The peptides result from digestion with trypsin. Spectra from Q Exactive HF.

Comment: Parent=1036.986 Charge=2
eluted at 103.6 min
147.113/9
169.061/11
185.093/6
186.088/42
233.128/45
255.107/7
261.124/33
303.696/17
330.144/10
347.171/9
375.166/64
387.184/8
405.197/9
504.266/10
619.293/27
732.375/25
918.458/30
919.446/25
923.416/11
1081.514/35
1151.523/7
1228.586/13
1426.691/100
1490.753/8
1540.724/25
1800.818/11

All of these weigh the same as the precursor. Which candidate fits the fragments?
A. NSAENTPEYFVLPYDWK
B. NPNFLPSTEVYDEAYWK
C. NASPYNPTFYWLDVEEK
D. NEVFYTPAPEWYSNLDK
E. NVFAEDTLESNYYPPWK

C fits best.

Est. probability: 99%
Annotation: 1426.691 y11; 375.166 int PYN; 233.128 int PY-CO; 186.088 b2; 1081.514 y8; 261.124 int PY; 918.458 y7; 619.293 y5; 1540.724 y12; 732.375 y6; 1228.586 y9; 1800.818 y14; 169.061 b2-NH3; 504.266 y4; 147.113 y1; 405.197 y3; 387.184 y3-H2O; 255.107 b3-H2O; 185.093 int SP